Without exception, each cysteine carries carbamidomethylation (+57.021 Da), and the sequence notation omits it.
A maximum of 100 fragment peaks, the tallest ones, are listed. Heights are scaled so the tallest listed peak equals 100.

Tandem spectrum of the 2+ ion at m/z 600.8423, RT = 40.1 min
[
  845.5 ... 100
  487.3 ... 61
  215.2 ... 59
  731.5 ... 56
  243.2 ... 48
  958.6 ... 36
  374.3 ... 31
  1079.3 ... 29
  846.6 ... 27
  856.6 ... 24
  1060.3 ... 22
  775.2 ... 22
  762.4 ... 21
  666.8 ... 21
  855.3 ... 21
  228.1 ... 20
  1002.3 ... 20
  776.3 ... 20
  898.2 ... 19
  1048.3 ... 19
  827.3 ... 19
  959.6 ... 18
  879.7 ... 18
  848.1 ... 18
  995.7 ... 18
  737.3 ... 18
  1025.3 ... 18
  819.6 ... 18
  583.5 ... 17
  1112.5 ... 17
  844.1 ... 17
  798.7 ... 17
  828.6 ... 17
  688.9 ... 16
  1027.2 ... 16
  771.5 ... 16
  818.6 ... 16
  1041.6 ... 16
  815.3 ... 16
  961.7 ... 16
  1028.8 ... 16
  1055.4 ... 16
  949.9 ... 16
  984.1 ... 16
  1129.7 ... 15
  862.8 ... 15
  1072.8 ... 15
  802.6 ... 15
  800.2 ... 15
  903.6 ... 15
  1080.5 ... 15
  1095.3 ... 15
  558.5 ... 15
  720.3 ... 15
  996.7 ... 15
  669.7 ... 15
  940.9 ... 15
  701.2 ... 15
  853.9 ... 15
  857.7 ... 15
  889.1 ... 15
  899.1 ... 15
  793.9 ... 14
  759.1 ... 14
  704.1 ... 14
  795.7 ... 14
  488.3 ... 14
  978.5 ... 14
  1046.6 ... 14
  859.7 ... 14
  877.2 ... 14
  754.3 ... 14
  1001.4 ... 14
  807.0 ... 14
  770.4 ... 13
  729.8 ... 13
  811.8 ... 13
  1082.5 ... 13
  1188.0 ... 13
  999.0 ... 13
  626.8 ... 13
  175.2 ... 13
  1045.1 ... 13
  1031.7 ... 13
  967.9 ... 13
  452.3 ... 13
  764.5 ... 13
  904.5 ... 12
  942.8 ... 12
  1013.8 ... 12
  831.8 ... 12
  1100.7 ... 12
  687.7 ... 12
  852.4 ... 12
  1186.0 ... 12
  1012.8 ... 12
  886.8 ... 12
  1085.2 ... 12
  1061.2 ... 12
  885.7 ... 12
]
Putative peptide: ELINMIIAQR
Probability: 99%
Other candidates: none
Intensity explained: 26%; Cleavages seen: 6 of 9; Order taken from the database: E1-L2, M5-I6, A8-Q9
Peak identities: 175.2 [y1], 215.2 [a2], 243.2 [b2], 374.3 [y3], 452.3 [b4-H2O], 487.3 [y4], 488.3 [y4 isotope], 731.5 [y6], 845.5 [y7], 846.6 [y7 isotope], 958.6 [y8], 959.6 [y8 isotope]

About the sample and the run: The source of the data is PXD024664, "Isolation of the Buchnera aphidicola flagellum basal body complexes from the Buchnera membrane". The specimen is from Buchnera aphidicola str. APS (Acyrthosiphon pisum). Tests a procedure to isolate flagellum basal body complexes from the membrane of the aphid endosymbiont Buchnera aphidicola. Samples were taken at five successive purification steps (lysate, pH 10, first spin, third spin, final pellet) and analysed by proteomics to follow the enrichment of flagellum-related proteins. Experimental condition: strain: APS (symbiont of Acyrthosiphon pisum); material: Buchnera cells isolated from pea aphids; host: Acyrthosiphon pisum line LSR1, 4th instar. Digestion: trypsin. Instrument used: Orbitrap Fusion. Fragments were measured at unit resolution, so match them within 0.5 m/z.